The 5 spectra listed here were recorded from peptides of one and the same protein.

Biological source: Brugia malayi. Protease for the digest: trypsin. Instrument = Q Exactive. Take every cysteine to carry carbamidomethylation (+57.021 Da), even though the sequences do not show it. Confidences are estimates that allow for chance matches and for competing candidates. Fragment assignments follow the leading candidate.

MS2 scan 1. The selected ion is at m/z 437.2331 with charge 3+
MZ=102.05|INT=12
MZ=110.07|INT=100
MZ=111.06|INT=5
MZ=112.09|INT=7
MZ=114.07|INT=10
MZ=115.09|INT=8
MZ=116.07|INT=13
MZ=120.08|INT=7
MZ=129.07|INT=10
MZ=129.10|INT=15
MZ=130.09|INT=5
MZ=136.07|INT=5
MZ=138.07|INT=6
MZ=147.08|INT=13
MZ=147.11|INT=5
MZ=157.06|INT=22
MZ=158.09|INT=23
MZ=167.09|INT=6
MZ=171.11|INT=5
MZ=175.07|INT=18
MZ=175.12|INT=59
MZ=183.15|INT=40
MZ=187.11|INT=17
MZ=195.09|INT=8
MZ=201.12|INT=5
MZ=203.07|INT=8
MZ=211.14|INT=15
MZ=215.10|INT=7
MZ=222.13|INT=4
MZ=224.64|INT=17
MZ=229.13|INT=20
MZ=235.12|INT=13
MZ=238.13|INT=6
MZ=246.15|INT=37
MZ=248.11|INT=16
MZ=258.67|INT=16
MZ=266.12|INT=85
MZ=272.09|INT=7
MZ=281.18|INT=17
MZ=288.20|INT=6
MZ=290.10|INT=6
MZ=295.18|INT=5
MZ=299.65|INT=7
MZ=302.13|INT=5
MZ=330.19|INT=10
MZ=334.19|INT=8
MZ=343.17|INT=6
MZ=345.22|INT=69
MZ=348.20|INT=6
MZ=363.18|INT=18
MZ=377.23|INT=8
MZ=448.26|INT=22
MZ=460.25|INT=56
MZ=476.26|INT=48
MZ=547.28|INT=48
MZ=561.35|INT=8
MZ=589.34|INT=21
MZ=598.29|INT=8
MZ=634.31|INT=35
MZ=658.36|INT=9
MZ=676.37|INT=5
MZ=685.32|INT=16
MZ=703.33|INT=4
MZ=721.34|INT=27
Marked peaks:
imm H: 110.07
b2-H2O: 111.06
imm R-NH3: 112.09
b2: 129.07
int SS-CO: 147.08
int SS-H2O: 157.06
y1-NH3: 158.09
int GH-CO: 167.09
int VA: 171.11
int SS: 175.07
y1: 175.12
int PI-CO: 183.15
int DV-CO: 187.11
int GH: 195.09
int LS: 201.12
int SD: 203.07
int PI: 211.14
int DV: 215.10
y2-NH3: 229.13
int HP: 235.12
a3: 238.13
y2: 246.15
b3-H2O: 248.11
b3: 266.12
int SSD-H2O: 272.09
int SSD: 290.10
b6^2: 295.18
int SDV: 302.13
y3: 345.22
int HPI: 348.20
b4: 363.18
a5: 448.26
y4: 460.25
b5: 476.26
y5: 547.28
a6: 561.35
b6: 589.34
y6: 634.31
b7-H2O: 658.36
b7: 676.37
y7-H2O: 703.33
y7: 721.34
Shortlist:
- AGHPILSSSDVAR | very strong, 99%

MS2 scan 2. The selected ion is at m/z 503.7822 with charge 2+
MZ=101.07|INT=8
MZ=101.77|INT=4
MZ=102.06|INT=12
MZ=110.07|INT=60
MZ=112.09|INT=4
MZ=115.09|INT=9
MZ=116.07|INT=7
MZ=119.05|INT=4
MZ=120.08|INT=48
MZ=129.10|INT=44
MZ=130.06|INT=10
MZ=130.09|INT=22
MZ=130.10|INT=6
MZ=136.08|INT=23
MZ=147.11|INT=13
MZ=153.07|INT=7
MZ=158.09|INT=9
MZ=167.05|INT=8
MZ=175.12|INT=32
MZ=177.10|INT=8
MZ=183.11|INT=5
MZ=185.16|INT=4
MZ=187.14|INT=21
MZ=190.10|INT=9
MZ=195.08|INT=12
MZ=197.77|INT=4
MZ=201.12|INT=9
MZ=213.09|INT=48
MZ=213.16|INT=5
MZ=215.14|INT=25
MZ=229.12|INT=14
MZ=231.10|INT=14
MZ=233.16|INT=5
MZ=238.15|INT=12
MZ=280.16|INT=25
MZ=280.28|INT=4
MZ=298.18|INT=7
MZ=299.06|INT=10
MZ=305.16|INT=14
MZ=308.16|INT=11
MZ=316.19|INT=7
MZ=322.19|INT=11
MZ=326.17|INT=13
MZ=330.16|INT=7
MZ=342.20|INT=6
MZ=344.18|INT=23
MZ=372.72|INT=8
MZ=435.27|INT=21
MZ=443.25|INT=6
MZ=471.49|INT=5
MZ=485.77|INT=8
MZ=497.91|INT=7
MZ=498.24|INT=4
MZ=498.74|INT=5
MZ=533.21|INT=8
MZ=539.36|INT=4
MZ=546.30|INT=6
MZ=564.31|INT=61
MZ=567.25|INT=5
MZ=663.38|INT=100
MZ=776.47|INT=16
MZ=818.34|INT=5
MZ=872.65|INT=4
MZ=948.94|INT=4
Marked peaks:
a1: 102.06
imm R-NH3: 112.09
imm F: 120.08
y1-NH3: 158.09
y1: 175.12
int LV-CO: 185.16
int TL-CO: 187.14
int VE-CO: 201.12
b2-H2O: 213.09
int LV: 213.16
int TL: 215.14
int VE: 229.12
b2: 231.10
y2-NH3: 305.16
a3: 316.19
y2: 322.19
b3-H2O: 326.17
int LVE: 342.20
b3: 344.18
y3: 435.27
b4: 443.25
y4-H2O: 546.30
y4: 564.31
y5: 663.38
y6: 776.47
Shortlist:
- [+42.0106]-STLVELFR | very strong, 99%

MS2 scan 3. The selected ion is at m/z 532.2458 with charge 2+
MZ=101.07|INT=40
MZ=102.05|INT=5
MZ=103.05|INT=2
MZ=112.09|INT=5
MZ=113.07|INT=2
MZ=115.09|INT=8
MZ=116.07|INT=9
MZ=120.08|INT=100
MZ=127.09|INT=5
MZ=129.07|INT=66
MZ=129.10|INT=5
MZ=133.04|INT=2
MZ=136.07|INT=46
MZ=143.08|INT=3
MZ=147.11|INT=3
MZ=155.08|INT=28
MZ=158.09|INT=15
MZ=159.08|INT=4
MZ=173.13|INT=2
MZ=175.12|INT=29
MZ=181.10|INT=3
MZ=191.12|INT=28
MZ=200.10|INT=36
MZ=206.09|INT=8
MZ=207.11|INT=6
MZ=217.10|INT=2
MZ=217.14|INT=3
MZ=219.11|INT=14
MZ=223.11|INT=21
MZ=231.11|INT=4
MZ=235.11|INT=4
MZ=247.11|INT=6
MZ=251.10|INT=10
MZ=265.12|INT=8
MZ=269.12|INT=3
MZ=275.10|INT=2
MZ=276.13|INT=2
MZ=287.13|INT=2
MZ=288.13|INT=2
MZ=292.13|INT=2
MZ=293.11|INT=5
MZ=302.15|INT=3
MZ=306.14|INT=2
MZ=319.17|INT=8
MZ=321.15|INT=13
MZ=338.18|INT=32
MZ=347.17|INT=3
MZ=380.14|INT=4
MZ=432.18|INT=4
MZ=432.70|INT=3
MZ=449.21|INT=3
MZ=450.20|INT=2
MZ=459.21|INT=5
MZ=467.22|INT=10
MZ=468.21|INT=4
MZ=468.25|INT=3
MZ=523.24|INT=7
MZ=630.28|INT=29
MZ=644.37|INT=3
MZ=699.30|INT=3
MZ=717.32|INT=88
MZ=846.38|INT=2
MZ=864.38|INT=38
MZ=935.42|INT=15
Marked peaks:
a2: 101.07
imm E: 102.05
imm R-NH3: 112.09
int AA-CO: 115.09
imm F: 120.08
b2: 129.07
imm Y: 136.07
int AA: 143.08
y1-NH3: 158.09
y1: 175.12
int AF-CO: 191.12
b3: 200.10
int FS-CO: 207.11
int FS-H2O: 217.10
int AF: 219.11
int SY-CO: 223.11
int FS: 235.11
int SY: 251.10
int YE-CO: 265.12
int YE-H2O: 275.10
int AFS-H2O: 288.13
int YE: 293.11
int AFS: 306.14
a4: 319.17
y2-NH3: 321.15
y2: 338.18
b4: 347.17
int SYE: 380.14
y6^2: 432.70
y3-H2O: 449.21
y3-NH3: 450.20
y7-H2O^2: 459.21
y3: 467.22
y7^2: 468.21
p-H2O^2: 523.24
y4: 630.28
y5-H2O: 699.30
y5: 717.32
y6-H2O: 846.38
y6: 864.38
y7: 935.42
Shortlist:
- GAAFSYEYR | very strong, 99%

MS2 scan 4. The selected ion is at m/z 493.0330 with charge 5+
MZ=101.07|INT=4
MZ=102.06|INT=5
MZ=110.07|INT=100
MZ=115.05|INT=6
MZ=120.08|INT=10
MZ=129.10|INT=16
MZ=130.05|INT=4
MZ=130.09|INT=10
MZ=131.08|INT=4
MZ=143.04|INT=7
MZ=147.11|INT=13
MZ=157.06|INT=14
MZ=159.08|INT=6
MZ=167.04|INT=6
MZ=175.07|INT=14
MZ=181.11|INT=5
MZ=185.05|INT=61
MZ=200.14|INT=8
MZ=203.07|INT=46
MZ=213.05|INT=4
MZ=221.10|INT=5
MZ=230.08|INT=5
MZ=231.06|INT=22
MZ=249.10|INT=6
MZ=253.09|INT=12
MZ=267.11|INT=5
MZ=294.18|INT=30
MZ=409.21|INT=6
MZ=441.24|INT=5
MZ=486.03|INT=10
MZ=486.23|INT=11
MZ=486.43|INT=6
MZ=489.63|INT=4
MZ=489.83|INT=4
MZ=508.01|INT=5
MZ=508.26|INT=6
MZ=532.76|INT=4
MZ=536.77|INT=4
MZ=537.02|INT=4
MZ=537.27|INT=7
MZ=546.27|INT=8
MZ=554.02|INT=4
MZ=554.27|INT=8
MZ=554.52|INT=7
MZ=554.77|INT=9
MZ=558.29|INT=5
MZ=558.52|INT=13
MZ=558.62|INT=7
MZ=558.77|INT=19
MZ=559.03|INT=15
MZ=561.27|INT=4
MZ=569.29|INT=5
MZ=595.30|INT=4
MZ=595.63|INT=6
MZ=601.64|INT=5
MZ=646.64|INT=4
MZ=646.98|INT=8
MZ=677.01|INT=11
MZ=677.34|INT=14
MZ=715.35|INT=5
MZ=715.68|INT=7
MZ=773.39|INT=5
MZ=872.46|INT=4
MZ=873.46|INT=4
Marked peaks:
imm Q: 101.07
imm E: 102.06
imm H: 110.07
imm F: 120.08
y1-H2O: 129.10
y1-NH3: 130.09
y1: 147.11
a2: 203.07
b2-H2O: 213.05
int DN: 230.08
b2: 231.06
int EH-H2O: 249.10
int HD: 253.09
int EH: 267.11
y2: 294.18
y3: 409.21
y11^3: 441.24
p-NH3^5: 489.63
p-NH3^5 M+1: 489.83
y4: 546.27
y14^3: 558.29
y14^3 M+1: 558.62
y9^2: 569.29
y17^3: 677.01
y17^3 M+1: 677.34
y18^3: 715.35
y18^3 M+1: 715.68
y6: 773.39
y7: 872.46
y7 M+1: 873.46
Shortlist:
- DDSDNLEHVDLAHQVNIHDFK | very strong, 99%

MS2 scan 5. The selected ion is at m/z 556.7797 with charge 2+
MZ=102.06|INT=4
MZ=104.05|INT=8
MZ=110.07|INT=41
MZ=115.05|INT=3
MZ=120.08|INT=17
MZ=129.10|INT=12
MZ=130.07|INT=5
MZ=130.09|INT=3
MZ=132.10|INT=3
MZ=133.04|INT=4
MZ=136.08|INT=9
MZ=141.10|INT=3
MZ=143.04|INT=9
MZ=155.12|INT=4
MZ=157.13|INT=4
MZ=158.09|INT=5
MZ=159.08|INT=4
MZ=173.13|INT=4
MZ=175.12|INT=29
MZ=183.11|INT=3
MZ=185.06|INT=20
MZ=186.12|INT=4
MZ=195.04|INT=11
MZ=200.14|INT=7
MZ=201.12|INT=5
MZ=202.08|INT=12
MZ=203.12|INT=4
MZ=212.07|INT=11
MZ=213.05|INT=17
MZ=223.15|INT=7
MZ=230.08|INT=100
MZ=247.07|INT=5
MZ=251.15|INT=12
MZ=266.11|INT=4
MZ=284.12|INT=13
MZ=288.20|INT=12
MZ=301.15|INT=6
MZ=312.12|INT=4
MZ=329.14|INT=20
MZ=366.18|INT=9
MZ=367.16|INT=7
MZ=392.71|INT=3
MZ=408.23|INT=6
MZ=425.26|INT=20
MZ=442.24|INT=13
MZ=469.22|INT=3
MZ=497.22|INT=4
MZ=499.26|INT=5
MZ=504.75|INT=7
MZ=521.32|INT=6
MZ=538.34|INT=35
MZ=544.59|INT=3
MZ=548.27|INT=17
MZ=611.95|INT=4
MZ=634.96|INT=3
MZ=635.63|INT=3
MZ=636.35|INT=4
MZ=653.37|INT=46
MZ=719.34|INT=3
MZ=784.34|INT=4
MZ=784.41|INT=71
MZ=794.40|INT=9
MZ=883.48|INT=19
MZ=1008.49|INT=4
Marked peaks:
imm M: 104.05
imm H: 110.07
y1-NH3: 158.09
y1: 175.12
a2: 202.08
b2-H2O: 212.07
b2-NH3: 213.05
int LH-CO: 223.15
b2: 230.08
int MD: 247.07
int LH: 251.15
y2: 288.20
a3: 301.15
b3-NH3: 312.12
b3: 329.14
int DLH: 366.18
y6^2: 392.71
y3-NH3: 408.23
y3: 425.26
y7^2: 442.24
int MDLH: 497.22
y8^2: 499.26
y4-NH3: 521.32
y4: 538.34
p-NH3^2: 548.27
y5-NH3: 636.35
y5: 653.37
y6: 784.41
y7: 883.48
Shortlist:
- DNVMDLHLR | very strong, 99%

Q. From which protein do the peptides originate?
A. Fatty acid synthase (Bm2014, A0A4E9F532).

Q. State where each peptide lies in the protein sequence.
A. STLVELFR (2-9), GAAFSYEYR (168-176), DDSDNLEHVDLAHQVNIHDFK (596-616), DNVMDLHLR (617-625), AGHPILSSSDVAR (1200-1212).

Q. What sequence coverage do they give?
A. The peptides include 60 of the 1238 residues of the protein (5%).